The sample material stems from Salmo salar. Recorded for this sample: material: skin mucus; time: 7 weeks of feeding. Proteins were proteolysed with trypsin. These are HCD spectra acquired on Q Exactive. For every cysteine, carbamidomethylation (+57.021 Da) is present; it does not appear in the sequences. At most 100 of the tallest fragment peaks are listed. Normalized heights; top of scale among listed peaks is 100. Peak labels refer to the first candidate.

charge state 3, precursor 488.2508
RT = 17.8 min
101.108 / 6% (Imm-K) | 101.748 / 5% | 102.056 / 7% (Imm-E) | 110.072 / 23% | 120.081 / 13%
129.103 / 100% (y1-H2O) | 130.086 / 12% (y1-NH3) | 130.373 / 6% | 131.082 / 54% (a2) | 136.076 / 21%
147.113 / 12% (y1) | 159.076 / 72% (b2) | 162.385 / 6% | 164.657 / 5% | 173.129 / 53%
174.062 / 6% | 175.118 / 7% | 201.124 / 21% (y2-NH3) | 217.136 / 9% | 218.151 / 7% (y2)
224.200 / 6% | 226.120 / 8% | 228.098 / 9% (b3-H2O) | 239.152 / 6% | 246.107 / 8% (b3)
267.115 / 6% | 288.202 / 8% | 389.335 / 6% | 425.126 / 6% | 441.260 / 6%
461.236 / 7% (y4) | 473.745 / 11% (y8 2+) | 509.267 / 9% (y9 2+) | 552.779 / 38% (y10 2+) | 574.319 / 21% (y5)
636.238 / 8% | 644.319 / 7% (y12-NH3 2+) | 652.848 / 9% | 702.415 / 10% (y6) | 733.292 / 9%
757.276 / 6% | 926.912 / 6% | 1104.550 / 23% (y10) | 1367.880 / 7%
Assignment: TGSLSAEDKLENAK, 0.99
Molecular formula: C60H103N17O25
Monoisotopic mass: 1461.7311 Da
Cleavages seen: 10 of 13
Organism: Salmo salar
Order not shown by the fragments: T1-G2, E7-D8, E11-N12